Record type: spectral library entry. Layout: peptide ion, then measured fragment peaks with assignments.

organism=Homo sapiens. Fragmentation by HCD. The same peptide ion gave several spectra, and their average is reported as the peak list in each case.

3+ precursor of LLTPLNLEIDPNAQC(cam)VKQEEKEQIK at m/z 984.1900
120.081,9%
129.102,21% (y(1)-H2O)
133.043,15% (C(cam) immonium)
136.076,9%
147.113,7% (y(1))
171.113,7%
173.128,19%
175.119,10%
178.251,8%
183.149,33%
199.180,47% (a(2))
200.139,8%
201.123,13%
211.144,23%
212.103,7%
215.139,11%
227.175,55% (b(2))
228.134,22%
243.134,8%
260.197,7% (y(2))
283.140,7% (internal PNA)
294.181,9% (internal LTP-H2O)
312.192,7% (internal LTP)
325.187,44% (internal PLN)
328.223,15% (b(3))
357.177,10% (internal NLE)
363.199,7%
388.256,8% (y(3))
410.276,9%
426.235,7% (internal TPLN)
438.272,17% (internal PLNL)
517.299,8% (y(4))
539.320,7%
567.314,18% (internal PLNLE)
645.393,7% (y(5))
680.399,7% (internal PLNLEI)
795.424,13%
841.911,8%
842.416,9%
856.340,8%
875.117,9% (y(22)^3)
875.452,16% (y(22)^3+i)
903.469,13%
906.455,14% (y(15)-NH3^2)
909.136,8%
914.965,79% (y(15)^2)
915.467,100% (y(15)^2+i)
972.477,15% (y(16)^2)
972.980,23% (y(16)^2+i)
1029.022,18% (y(17)^2)
1029.523,28% (y(17)^2+i)
1031.537,9% (y(8))
1085.037,11% (y(18)-NH3^2)
1093.542,18% (y(18)^2)
1094.043,37% (y(18)^2+i)
1135.531,7%
1150.086,10% (y(19)^2)
1150.585,17% (y(19)^2+i)
1159.630,9% (y(9))
1207.103,12% (y(20)^2)
1207.606,33% (y(20)^2+i)
1312.173,8% (y(22)^2)
1312.674,21% (y(22)^2+i)
1829.924,9%
Conf.: near certain, 99%

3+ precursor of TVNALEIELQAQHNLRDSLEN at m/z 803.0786
101.071,8% (Q immonium)
102.055,3% (E immonium)
120.081,5%
128.107,4%
129.102,19%
133.043,5%
133.061,4% (y(1))
136.076,4%
147.113,4%
158.092,10% (internal NA-CO)
173.129,100% (a(2))
175.119,5%
178.249,6%
185.128,3% (internal AL)
186.087,14% (internal NA)
201.124,32% (b(2))
214.119,3% (internal VN)
215.139,8% (internal LE-CO)
242.150,3% (internal LQ)
243.134,16% (internal LE)
244.093,3% (y(2)-H2O)
299.172,11% (internal NAL)
313.151,3%
314.172,4% (internal ALE)
315.167,19% (b(3))
356.219,3% (internal LEI)
368.194,3% (b(4)-H2O)
372.177,5% (internal EIE)
386.205,13% (b(4))
428.215,11% (internal NALE)
485.262,3% (internal LEIE)
670.343,3%
733.350,5% (y(6))
769.392,6% (y(13)^2)
824.425,4%
825.413,5%
833.914,6% (y(14)^2)
846.434,4% (y(7))
881.945,4% (y(15)-NH3^2)
882.445,5% (y(15)-NH3^2+i)
889.450,5%
890.456,11% (y(15)^2)
945.981,5%
946.473,10% (y(16)-NH3^2)
954.977,12% (y(16)^2)
960.477,10% (y(8))
1003.009,4% (y(17)-NH3^2)
1011.519,10% (y(17)^2)
1038.531,6% (y(18)-NH3^2)
1047.038,4% (y(18)^2)
1047.540,6% (y(18)^2+i)
1080.512,4% (y(9)-NH3)
1095.549,7% (y(19)-NH3^2)
1097.538,14% (y(9))
1104.060,12% (y(19)^2)
1104.561,17% (y(19)^2+i)
1208.572,5% (y(10)-NH3)
1225.596,6% (y(10))
1279.609,4% (y(11)-NH3)
1296.633,13% (y(11))
1407.670,5% (y(12)-NH3)
1424.693,6% (y(12))
1537.776,3% (y(13))
1538.778,3% (y(13)+i)
Conf.: near certain, 99%

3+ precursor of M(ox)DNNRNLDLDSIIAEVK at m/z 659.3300
120.081,38%
129.102,19% (y(1)-H2O)
130.086,5% (y(1)-NH3)
136.075,13%
147.112,15% (y(1))
173.128,100%
175.118,5%
183.112,3%
185.128,5%
187.143,17%
189.087,15%
197.127,2%
199.071,2% (b(2)-CH4SO)
200.139,12%
201.123,50%
207.112,3%
215.139,8%
216.097,14%
217.081,13%
228.133,9%
229.117,11%
233.128,6%
239.113,8%
243.133,4%
246.181,18% (y(2))
261.123,3%
277.118,4%
298.139,5% (internal LDS-H2O)
314.171,6% (internal IAE)
316.150,35% (internal LDS)
329.181,15%
330.165,10%
343.160,7% (internal NLD)
344.145,3% (internal DLD)
346.139,2%
346.671,4%
353.155,5%
357.213,5% (y(3)-H2O)
375.223,6% (y(3))
401.238,3%
429.233,6% (y(4)-NH3)
431.176,4% (internal DLDS)
446.260,22% (y(4))
466.240,5%
499.261,3% (internal RNLD)
516.287,18%
526.249,5%
544.260,6%
559.344,24% (y(5))
595.283,22%
612.346,4%
629.374,20%
651.856,9%
657.344,2%
672.429,7% (y(6))
692.335,3%
759.459,21% (y(7))
776.438,11%
845.462,3%
846.445,3%
855.399,11%
874.487,38% (y(8))
987.570,17% (y(9))
1102.593,39% (y(10))
Conf.: near certain, 99%

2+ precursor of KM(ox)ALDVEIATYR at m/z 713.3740
120.080,27%
129.102,21%
130.086,10%
136.075,48% (Y immonium)
147.112,14%
157.133,13% (internal AL-CO)
175.118,36% (y(1))
185.127,12% (internal AL)
230.138,11%
235.143,60%
263.139,42%
265.154,42%
275.139,47%
293.149,35%
491.251,27%
503.252,14%
510.267,29% (y(4))
610.368,13%
623.351,40% (y(5))
658.865,42%
660.843,38%
676.875,25%
677.870,22%
752.391,63% (y(6))
851.460,57% (y(7))
952.599,23%
966.488,95% (y(8))
1079.569,100% (y(9))
Conf.: near certain, 99%

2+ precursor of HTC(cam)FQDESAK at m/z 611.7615
102.055,3% (E immonium)
110.071,100% (H immonium)
119.081,2%
120.080,2% (F immonium)
129.102,20% (y(1)-H2O)
130.086,12% (y(1)-NH3)
133.670,2%
136.076,3%
145.059,2%
147.113,20% (y(1))
166.098,6%
175.119,2%
195.087,10%
199.071,2%
211.118,3% (a(2))
218.149,13% (y(2))
220.678,2%
221.102,2% (b(2)-H2O)
225.124,2%
231.097,3%
239.114,27% (b(2))
244.063,8%
246.097,2%
251.102,2%
257.967,2%
305.100,3%
305.142,4%
314.100,3%
337.113,2%
338.184,2%
343.166,2%
354.176,4%
355.069,2%
399.143,2% (b(3))
416.210,2% (y(4)-H2O)
434.224,11% (y(4))
436.164,3% (internal C(cam)FQ)
455.215,3%
494.186,2% (b(8)-H2O^2)
499.261,3%
533.156,2%
538.407,2%
546.216,3% (b(4))
549.251,7% (y(5))
580.736,3%
594.242,2%
602.756,62% (prec-H2O^2)
674.270,3% (b(5))
677.305,3% (y(6))
762.331,2%
771.290,4% (b(6)-H2O)
789.295,10% (b(6))
824.380,8% (y(7))
900.338,2% (b(7)-H2O)
903.325,2%
918.354,6% (b(7))
984.412,27% (y(8))
987.358,7% (b(8)-H2O)
1005.366,3% (b(8))
1058.408,3% (b(9)-H2O)
1067.460,2% (y(9)-H2O)
1076.419,2% (b(9))
1085.453,28% (y(9))
1095.442,9%
Conf.: near certain, 99%